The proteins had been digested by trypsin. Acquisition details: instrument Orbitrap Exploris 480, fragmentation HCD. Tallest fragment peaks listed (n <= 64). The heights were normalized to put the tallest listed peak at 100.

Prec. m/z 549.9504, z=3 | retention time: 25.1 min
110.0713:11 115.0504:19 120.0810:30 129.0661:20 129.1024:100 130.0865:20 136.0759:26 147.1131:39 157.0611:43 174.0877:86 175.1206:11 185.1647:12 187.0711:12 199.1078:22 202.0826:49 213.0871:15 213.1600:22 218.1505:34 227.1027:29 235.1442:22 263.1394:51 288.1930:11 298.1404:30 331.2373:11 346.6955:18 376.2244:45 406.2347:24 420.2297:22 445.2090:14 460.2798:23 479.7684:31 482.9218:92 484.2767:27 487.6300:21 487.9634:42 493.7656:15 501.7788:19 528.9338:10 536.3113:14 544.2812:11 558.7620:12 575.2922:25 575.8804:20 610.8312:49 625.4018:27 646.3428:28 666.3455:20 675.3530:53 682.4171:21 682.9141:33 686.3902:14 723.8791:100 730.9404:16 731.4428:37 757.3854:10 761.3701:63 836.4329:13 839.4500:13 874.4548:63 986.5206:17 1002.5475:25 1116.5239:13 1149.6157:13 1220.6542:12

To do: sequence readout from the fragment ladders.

At charge 3+, a precursor m/z of 549.9504 gives a neutral mass of 1646.829 Da.

The y series goes from the C-terminus, and its starting value is water plus a proton (19.018):
y1 147.1131: +128.0953 = K
y2 218.1505: +71.0374 = A
y3 331.2373: +113.0868 = L/I
y4 460.2798: +129.0425 = E
y 646.3428: +186.0630 = possibly W, or A + D, or E + G
y 761.3701: +115.0273 = D
y 874.4548: +113.0847 = L/I
y 1002.5475: +128.0927 = K
y 1149.6157: +147.0682 = F
y 1220.6542: +71.0385 = A
The gap from the last y ion to the whole peptide (MH+) is 427.18, which corresponds to a gap, not read here

Partial sequence: {427.18}AFKLD{186.0630}ELAK. Leu and Ile weigh the same, so both are written L.

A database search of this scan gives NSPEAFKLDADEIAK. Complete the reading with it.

- NSPE: calculated 427.170, observed 427.18
- AD: calculated 186.064, observed 186.0630
Calculated mass 1646.815 Da; observed 1646.829 Da.

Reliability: firm
Identified fragments: {"120.0810": "immonium F", "129.1024": "y1-H2O", "130.0865": "y1-NH3", "147.1131": "y1", "174.0877": "a2", "187.0711": "internal-DA", "199.1078": "internal-PE-CO", "202.0826": "b2", "218.1505": "y2", "227.1027": "internal-PE", "298.1404": "internal-PEA", "331.2373": "y3", "445.2090": "internal-PEAF", "460.2798": "y4", "482.9218": "y13(3+)", "501.7788": "y9(2+)", "610.8312": "y11(2+)", "646.3428": "y6", "666.3455": "y12-H2O(2+)", "675.3530": "y12(2+)", "686.3902": "internal-PEAFKL", "723.8791": "y13(2+)", "761.3701": "y7", "874.4548": "y8", "1002.5475": "y9", "1149.6157": "y10", "1220.6542": "y11"}